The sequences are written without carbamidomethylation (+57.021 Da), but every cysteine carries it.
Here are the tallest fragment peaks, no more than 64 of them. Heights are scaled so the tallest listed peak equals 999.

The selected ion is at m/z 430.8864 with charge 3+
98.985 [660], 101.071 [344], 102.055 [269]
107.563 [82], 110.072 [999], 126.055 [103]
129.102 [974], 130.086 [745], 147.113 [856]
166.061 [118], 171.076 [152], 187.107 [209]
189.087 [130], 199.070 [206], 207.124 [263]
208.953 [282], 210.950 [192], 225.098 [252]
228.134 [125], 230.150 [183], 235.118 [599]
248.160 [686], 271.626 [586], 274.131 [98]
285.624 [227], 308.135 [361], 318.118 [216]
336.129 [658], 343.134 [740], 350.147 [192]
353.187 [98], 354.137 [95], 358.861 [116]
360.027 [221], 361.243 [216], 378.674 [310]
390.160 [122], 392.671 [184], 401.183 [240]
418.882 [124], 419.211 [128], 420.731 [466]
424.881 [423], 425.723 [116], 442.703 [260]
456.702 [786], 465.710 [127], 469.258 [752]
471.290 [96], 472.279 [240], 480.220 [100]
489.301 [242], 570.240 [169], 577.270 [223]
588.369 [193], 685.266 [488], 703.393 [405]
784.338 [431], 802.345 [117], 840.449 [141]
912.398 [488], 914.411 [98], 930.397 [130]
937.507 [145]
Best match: ESHPHDVQITK [high]
PTMs: none | Elemental formula: C55H87N17O19 | Calculated monoisotopic mass: 1289.6364 Da | Precursor mass error: +0.7 ppm | Explained intensity: 76% | Bonds covered: 9 of 10 | Species: Bacillus atrophaeus
Explained peaks: 101.07 (immonium Q) | 102.06 (a1) | 110.07 (immonium H) | 129.10 (y1-H2O) | 130.09 (y1-NH3) | 147.11 (y1) | 189.09 (a2) | 199.07 (b2-H2O) | 207.12 (int HP-CO) | 225.10 (int SH) | 228.13 (int VQ) | 230.15 (y2-H2O) | 235.12 (int HP) | 248.16 (y2) | 285.62 (b5-H2O++) | 336.13 (b3-H2O) | 343.13 (b6-H2O++) | 350.15 (int PHD) | 354.14 (b3) | 358.86 (y9+++) | 361.24 (y3) | 392.67 (b7-H2O++) | 420.73 (y7++) | 424.88 (p-H2O+++) | 456.70 (b8-H2O++) | 465.71 (b8++) | 469.26 (y8++) | 471.29 (y4-H2O) | 472.28 (y4-NH3) | 480.22 (int HDVQ) | 489.30 (y4) | 570.24 (b5-H2O) | 577.27 (int PHDVQ) | 588.37 (y5) | 685.27 (b6-H2O) | 703.39 (y6) | 784.34 (b7-H2O) | 802.35 (b7) | 840.45 (y7) | 912.40 (b8-H2O) | 930.40 (b8) | 937.51 (y8)

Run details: The analysed material came from Bacillus atrophaeus ATCC 9372. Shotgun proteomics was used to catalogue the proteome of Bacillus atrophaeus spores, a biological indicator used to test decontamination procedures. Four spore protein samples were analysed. Conditions of this sample: strain: ATCC 9372; material: spores; extract: SDS-PAGE single band, trypsin digest. The protease used was trypsin. The spectra were recorded on Q Exactive HF.